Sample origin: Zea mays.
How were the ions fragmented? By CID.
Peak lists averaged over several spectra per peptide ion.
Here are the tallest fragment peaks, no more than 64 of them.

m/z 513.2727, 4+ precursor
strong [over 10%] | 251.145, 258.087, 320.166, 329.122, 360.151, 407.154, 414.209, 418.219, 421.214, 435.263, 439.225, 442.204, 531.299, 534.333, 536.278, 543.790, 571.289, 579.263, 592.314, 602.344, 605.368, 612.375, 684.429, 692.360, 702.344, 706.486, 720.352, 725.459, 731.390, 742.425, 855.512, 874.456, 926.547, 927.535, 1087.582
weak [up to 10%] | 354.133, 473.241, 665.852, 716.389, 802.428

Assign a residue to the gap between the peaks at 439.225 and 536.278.
It works out to 97.053, which fits proline (P) (residue mass 97.053).

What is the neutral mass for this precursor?
That works out to 2049.062 Da: (m/z − 1.00728) × 4.

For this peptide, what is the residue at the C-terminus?
Residue: arginine (R).

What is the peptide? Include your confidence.
LHSTPPSFPC[Carbamidomethyl]ALHAVFLR
P(correct): 99%
Runners-up: none in contention

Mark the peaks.
742.43 = y6, 605.37 = y5, 592.31 = y10++, 543.79 = y9++, 855.51 = y7, 926.55 = y8, 927.54 = y8 isotope, 439.23 = b4, 702.34 = b7-H2O, 534.33 = y4, 320.17 = b3-H2O, 421.21 = b4-H2O, 329.12 = internal PC[Carbamidomethyl]A, 251.15 = b2, 720.35 = b7, 579.26 = internal PC[Carbamidomethyl]ALH, 692.36 = a7, 435.26 = y3, 258.09 = internal PC[Carbamidomethyl], 536.28 = b5, 442.20 = internal PC[Carbamidomethyl]AL, 665.85 = y11++, 473.24 = y12+++

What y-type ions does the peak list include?
y3, y4, y5, y6, y7, y8, y9, y10, y11 and y12.

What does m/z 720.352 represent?
m/z 720.352 is identified as b7, representing the first 7 residues (LHSTPPS), charge 1+.

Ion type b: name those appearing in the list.
b2, b4, b5 and b7.